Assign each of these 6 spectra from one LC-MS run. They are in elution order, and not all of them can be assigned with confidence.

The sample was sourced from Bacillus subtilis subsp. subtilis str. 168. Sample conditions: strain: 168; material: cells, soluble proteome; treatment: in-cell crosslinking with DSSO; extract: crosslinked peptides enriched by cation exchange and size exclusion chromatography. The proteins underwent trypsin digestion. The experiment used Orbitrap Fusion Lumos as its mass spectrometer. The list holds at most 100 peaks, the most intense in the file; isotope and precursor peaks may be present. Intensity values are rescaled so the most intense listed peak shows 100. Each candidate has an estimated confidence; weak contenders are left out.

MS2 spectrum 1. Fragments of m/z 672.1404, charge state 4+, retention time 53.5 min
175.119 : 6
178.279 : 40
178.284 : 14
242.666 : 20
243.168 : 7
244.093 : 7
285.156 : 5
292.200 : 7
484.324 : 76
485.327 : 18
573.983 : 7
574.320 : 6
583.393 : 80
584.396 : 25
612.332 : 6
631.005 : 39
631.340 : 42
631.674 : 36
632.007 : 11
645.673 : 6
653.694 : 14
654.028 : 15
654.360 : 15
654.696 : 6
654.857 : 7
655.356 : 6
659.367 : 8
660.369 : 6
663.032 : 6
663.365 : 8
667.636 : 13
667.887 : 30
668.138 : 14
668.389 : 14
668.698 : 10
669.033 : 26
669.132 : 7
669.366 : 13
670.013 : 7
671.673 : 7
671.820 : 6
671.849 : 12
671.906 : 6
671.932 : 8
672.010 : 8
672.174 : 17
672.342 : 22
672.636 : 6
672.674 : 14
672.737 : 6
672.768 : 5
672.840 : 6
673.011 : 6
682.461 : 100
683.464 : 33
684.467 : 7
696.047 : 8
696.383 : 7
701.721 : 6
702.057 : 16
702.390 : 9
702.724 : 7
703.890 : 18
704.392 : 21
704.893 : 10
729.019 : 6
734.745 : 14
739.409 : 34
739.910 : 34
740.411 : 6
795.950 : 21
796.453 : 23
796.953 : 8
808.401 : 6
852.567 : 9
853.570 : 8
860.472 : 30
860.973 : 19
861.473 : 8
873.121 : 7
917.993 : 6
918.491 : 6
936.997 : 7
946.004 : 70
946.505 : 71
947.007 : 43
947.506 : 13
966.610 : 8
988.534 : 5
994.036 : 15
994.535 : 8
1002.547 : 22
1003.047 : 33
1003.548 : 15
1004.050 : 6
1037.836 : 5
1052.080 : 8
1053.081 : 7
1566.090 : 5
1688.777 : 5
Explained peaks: y1+ 175.12; y4+ 484.32; y4++ 242.67; y5+ 583.39; y5++ 292.20; y6+ 682.46; y8+ 852.57; y9+ 966.61; b13++ 703.89; b14++ 739.41; b15++ 795.95; b16++ 860.47; b16+++ 573.98; b18++ 946.00; b18+++ 631.01; b19++ 1002.55; b19+++ 668.70; b20++ 1052.08; b20+++ 701.72; b21+++ 734.75; b18-H2O++ 937.00; b19-NH3++ 994.04; precursor-H2O++++ 667.64; precursor-NH3++++ 667.89; int EN 244.09; int NGL 285.16; y4++ M+1 243.17; y4+ M+1 485.33; b16+++ M+1 574.32; y5+ M+1 584.40; b18+++ M+1 631.34; b18+++ M+2 631.67; b18+++ M+3 632.01; precursor-NH3++++ M+1 668.14; precursor-NH3++++ M+2 668.39; y6+ M+1 683.46; y6+ M+2 684.47; b13++ M+1 704.39; b13++ M+2 704.89; b14++ M+1 739.91; b14++ M+2 740.41; b15++ M+1 796.45; b15++ M+2 796.95; y8+ M+1 853.57; b16++ M+1 860.97; b16++ M+2 861.47; b18++ M+1 946.51; b18++ M+2 947.01; b18++ M+3 947.51; b19-NH3++ M+1 994.54; b19++ M+1 1003.05; b19++ M+2 1003.55; b19++ M+3 1004.05
Suggested sequence: IITHPHVHLGMAVALENGLVVPVIR
How sure: probable, 90%
Elemental formula: C123H205N35O30S; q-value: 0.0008; Precursor neutral mass: 2684.532 Da

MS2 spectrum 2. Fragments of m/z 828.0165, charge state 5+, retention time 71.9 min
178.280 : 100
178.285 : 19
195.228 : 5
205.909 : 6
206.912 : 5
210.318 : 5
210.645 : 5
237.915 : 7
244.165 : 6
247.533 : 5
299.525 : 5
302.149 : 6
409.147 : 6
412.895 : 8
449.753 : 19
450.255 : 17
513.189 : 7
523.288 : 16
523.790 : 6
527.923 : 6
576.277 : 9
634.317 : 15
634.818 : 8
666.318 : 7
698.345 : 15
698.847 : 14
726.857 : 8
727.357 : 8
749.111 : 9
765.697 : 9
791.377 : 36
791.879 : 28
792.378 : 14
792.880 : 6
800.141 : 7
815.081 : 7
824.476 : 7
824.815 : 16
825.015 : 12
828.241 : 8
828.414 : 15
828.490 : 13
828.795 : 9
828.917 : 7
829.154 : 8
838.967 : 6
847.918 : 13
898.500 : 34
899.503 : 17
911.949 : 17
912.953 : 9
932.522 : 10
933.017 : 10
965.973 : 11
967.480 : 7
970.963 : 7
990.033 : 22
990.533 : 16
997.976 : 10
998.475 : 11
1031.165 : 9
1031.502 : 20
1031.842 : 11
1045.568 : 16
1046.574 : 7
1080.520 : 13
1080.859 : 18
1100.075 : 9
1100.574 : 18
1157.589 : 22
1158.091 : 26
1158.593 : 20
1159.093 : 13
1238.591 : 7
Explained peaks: y2+ 244.17; y10+ 898.50; y10++ 449.75; y11+ 1045.57; y11++ 523.29; y19++ 932.52; y20++ 990.03; y22++ 1100.08; y23++ 1157.59; b8+ 967.48; b11++ 634.32; b12++ 698.35; b13++ 726.86; b14++ 791.38; b14+++ 527.92; b15++ 847.92; b16++ 911.95; b18++ 997.98; b28+++ 1031.17; int FPG 302.15; y10++ M+1 450.26; y11++ M+1 523.79; b11++ M+1 634.82; b12++ M+1 698.85; b13++ M+1 727.36; b14++ M+1 791.88; b14++ M+2 792.38; b14++ M+3 792.88; y10+ M+1 899.50; y19++ M+1 933.02; y20++ M+1 990.53; b18++ M+1 998.48; b28+++ M+1 1031.50; b28+++ M+2 1031.84; y11+ M+1 1046.57; y22++ M+1 1100.57; y23++ M+1 1158.09; y23++ M+2 1158.59; y23++ M+3 1159.09
Suggested sequence: YSHVMHIVSNVQGELQDGYDAVDIIHAVFPGGTITGAPK
How sure: probable, 90%
Elemental formula: C185H283N49O57S; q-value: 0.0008; Precursor neutral mass: 4135.046 Da

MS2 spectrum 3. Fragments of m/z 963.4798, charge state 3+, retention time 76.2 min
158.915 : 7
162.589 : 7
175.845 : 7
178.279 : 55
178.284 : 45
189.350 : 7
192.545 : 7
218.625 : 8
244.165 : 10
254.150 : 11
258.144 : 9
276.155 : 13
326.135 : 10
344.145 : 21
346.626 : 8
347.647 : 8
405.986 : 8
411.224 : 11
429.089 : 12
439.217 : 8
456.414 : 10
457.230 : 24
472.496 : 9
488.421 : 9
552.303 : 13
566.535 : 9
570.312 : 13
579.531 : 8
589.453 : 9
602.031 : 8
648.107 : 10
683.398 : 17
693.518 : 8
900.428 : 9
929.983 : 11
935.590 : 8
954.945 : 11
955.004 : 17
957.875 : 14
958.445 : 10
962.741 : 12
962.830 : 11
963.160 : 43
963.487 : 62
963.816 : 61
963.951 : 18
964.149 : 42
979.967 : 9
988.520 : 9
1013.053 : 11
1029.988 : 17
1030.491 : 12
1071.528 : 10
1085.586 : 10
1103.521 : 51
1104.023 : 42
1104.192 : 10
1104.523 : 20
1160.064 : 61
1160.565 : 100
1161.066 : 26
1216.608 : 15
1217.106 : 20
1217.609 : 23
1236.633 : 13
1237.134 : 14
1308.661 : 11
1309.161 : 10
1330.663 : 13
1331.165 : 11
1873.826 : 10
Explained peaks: y2+ 276.16; y18++ 1029.99; y19++ 1103.52; y20++ 1160.06; y21++ 1216.61; y23++ 1330.66; b3+ 344.15; b4+ 457.23; b5+ 570.31; b6+ 683.40; y2-H2O+ 258.14; y19-CH4SO++ 1071.53; b3-H2O+ 326.14; b4-H2O+ 439.22; b5-H2O+ 552.30; precursor+++ 963.49; precursor+++ M+1 963.82; precursor+++ M+2 964.15; y18++ M+1 1030.49; y19++ M+1 1104.02; y19++ M+2 1104.52; y20++ M+1 1160.57; y20++ M+2 1161.07; y21++ M+1 1217.11; y21++ M+2 1217.61; y23++ M+1 1331.17
Suggested sequence: EVDLILFM[+15.9949]INAEEGYGKGDEFIIEK
How sure: probable, 90%
Elemental formula: C131H202N28O43S; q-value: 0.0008; Precursor neutral mass: 2887.418 Da

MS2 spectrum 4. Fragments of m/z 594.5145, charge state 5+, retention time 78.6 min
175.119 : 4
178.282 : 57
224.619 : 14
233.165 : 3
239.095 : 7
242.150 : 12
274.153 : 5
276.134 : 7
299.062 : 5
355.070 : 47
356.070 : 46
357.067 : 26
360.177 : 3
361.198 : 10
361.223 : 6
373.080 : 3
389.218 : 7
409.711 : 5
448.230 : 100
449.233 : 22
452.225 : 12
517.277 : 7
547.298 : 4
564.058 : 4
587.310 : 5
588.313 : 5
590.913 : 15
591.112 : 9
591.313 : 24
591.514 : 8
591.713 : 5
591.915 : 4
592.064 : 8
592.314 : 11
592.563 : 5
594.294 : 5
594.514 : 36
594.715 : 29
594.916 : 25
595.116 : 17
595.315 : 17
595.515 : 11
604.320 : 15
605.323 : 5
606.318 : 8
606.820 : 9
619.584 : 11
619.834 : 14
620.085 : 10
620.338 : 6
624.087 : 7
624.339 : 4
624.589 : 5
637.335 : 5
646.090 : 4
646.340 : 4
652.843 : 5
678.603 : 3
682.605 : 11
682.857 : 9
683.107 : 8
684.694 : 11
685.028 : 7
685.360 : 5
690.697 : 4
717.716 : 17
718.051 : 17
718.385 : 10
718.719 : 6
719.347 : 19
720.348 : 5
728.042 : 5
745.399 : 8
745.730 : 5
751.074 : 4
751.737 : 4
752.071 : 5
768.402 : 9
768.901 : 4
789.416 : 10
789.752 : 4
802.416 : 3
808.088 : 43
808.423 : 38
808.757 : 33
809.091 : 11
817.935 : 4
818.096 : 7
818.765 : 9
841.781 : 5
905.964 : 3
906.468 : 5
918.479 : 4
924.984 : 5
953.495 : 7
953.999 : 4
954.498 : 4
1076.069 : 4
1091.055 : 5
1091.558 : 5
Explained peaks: y1+ 175.12; y2+ 361.20; y3+ 448.23; y3++ 224.62; y4+ 547.30; y4++ 274.15; y5+ 604.32; y6+ 719.35; y6++ 360.18; y7++ 409.71; y11++ 652.84; y22+++ 818.10; b3+ 242.15; b4+ 389.22; b5+ 517.28; b6+ 588.31; b19+++ 684.69; b20++ 1076.07; b20+++ 717.72; b23+++ 808.09; a4+ 361.22; precursor-H2O^5 590.91; precursor-NH3^5 591.11; precursor^5 594.51; int FQ 276.13; y3+ M+1 449.23; precursor-NH3^5 M+1 591.31; precursor-NH3^5 M+2 591.51; precursor-NH3^5 M+3 591.71; precursor^5 M+1 594.72; precursor^5 M+2 594.92; precursor^5 M+3 595.12; y5+ M+1 605.32; b19+++ M+1 685.03; b19+++ M+2 685.36; b20+++ M+1 718.05; b20+++ M+2 718.39; b20+++ M+3 718.72; y6+ M+1 720.35; b23+++ M+1 808.42; b23+++ M+2 808.76; b23+++ M+3 809.09
Suggested sequence: AGLFQAEDGDHLLLAIHHLVVDGVSWR
How sure: confident, 99%
Elemental formula: C135H206N38O38; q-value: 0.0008; Precursor neutral mass: 2967.536 Da

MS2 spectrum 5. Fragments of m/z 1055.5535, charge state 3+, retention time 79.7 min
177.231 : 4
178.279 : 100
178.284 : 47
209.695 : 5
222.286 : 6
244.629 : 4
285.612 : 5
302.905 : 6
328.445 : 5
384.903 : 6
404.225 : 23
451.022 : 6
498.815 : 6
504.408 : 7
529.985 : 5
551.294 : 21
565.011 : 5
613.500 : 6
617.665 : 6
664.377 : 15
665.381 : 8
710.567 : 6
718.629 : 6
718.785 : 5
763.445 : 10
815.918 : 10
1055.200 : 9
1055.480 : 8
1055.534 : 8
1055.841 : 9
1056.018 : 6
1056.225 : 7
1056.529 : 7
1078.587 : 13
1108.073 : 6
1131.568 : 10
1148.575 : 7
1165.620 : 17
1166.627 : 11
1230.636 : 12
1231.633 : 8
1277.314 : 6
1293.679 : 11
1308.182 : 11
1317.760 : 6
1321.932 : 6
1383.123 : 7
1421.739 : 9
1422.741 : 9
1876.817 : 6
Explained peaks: y3+ 404.23; y4+ 551.29; y5+ 664.38; b10+ 1131.57; b11+ 1230.64; b26-H2O++ 1422.74; y5+ M+1 665.38; b11+ M+1 1231.63
Suggested sequence: GINLKEDDFVVSGEILQQSDSIILFTQR
How sure: possible, 60%
Precursor neutral mass: 3163.639 Da

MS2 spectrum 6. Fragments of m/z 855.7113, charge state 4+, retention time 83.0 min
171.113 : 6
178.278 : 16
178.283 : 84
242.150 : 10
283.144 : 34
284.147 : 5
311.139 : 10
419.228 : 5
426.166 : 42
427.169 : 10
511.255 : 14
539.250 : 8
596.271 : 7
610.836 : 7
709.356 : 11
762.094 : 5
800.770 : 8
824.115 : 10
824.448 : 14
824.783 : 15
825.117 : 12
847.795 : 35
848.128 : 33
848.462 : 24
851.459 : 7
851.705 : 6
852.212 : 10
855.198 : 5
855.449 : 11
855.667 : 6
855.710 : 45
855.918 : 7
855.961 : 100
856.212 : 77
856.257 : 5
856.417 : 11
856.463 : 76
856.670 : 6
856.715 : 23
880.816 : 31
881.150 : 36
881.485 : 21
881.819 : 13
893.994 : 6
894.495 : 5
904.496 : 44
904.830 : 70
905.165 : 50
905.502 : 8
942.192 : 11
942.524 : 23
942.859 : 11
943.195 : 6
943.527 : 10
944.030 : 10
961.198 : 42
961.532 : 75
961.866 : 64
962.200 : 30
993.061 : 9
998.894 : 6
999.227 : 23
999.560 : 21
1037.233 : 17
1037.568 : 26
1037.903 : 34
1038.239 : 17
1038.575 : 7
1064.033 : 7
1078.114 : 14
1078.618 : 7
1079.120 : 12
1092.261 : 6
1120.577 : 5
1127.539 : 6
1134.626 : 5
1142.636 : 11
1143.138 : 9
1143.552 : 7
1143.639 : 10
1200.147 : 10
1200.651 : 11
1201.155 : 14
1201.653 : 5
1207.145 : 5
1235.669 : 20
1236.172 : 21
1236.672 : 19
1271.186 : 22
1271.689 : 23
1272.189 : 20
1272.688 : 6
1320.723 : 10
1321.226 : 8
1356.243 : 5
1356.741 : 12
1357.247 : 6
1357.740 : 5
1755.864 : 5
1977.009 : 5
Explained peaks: y11++ 610.84; y16++ 893.99; y18++ 993.06; y20++ 1078.11; y21++ 1142.64; y21+++ 762.09; y22++ 1200.15; y23++ 1235.67; y23+++ 824.12; y24++ 1271.19; y24+++ 847.80; y25++ 1320.72; y25+++ 880.82; y26++ 1356.24; y26+++ 904.50; y27+++ 942.19; y28+++ 961.20; y29+++ 998.89; y30+++ 1037.23; b2+ 311.14; b3+ 426.17; b4+ 539.25; b5+ 596.27; b6+ 709.36; a2+ 283.14; a4+ 511.26; precursor-NH3++++ 851.46; precursor++++ 855.71; int IG 171.11; int GIA 242.15; a2+ M+1 284.15; b3+ M+1 427.17; y23+++ M+1 824.45; y23+++ M+2 824.78; y23+++ M+3 825.12; y24+++ M+1 848.13; y24+++ M+2 848.46; precursor-NH3++++ M+1 851.71; precursor++++ M+1 855.96; precursor++++ M+2 856.21; precursor++++ M+3 856.46; y25+++ M+1 881.15; y25+++ M+2 881.49; y25+++ M+3 881.82; y16++ M+1 894.50; y26+++ M+1 904.83; y26+++ M+2 905.17; y26+++ M+3 905.50; y27+++ M+1 942.52; y27+++ M+2 942.86; y27+++ M+3 943.20; y28+++ M+1 961.53; y28+++ M+2 961.87; y28+++ M+3 962.20; y30+++ M+1 1037.57; y30+++ M+2 1037.90; y30+++ M+3 1038.24; y20++ M+1 1078.62; y20++ M+2 1079.12; y21++ M+1 1143.14; y21++ M+2 1143.64; y22++ M+1 1200.65; y22++ M+2 1201.16; y22++ M+3 1201.65; y23++ M+1 1236.17; y23++ M+2 1236.67; y24++ M+1 1271.69; y24++ M+2 1272.19; y24++ M+3 1272.69; y25++ M+1 1321.23; y26++ M+1 1356.74; y26++ M+2 1357.25; y26++ M+3 1357.74
Suggested sequence: FYDIGIAVAADEGLVVPVVRDADRLTFAGIEK
How sure: probable, 90%
Elemental formula: C156H247N39O47; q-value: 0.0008; Precursor neutral mass: 3418.816 Da